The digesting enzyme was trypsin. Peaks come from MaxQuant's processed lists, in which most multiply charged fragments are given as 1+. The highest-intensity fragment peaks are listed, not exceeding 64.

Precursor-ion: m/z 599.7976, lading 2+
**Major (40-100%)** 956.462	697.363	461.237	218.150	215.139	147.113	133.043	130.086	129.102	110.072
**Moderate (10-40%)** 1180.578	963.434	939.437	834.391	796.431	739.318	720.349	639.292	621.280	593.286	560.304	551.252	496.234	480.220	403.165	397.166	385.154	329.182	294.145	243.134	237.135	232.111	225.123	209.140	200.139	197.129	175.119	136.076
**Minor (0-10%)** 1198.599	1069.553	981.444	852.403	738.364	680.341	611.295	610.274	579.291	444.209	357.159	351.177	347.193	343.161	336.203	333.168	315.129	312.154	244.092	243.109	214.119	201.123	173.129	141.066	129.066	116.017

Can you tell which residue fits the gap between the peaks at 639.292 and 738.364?
The difference is 99.072, which corresponds to valine (V), residue mass 99.068.

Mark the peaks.
147.11 → y1
218.15 → y2
347.19 → y3
461.24 → y4
560.30 → y5
697.36 → y6
796.43 → y7
956.46 → y8
1069.55 → y9
243.13 → b2
403.17 → b3
639.29 → b5
738.36 → b6
852.40 → b7
981.44 → b8
129.10 → y1-H2O
130.09 → y1-NH3
200.14 → y2-H2O
201.12 → y2-NH3
329.18 → y3-H2O
444.21 → y4-NH3
680.34 → y6-NH3
939.44 → y8-NH3
225.12 → b2-H2O
385.15 → b3-H2O
621.28 → b5-H2O
720.35 → b6-H2O
834.39 → b7-H2O
963.43 → b8-H2O
215.14 → a2
611.30 → a5
209.14 → internal VH-CO
214.12 → internal VN
237.14 → internal VH
244.09 → internal NE
315.13 → internal NEA
336.20 → internal VHV
343.16 → internal VNE
351.18 → internal HVN
397.17 → internal C(cam)VH
480.22 → internal HVNE
496.23 → internal C(cam)VHV
110.07 → imm. H
133.04 → imm. C(cam)

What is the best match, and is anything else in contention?
1. ELC(cam)VHVNEAK 99%

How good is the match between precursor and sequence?
The calculated value is m/z 599.7979, and the resulting error is -0.5 ppm.

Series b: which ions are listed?
b2, b3, b5, b6, b7 and b8.

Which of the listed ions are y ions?
y1, y2, y3, y4, y5, y6, y7, y8 and y9.

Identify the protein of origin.
DNA polymerase delta subunit 3 (SFRICE_009711, A0A2H1VMM3, Spodoptera frugiperda), residues 32 to 41 (shared; other genes: 1).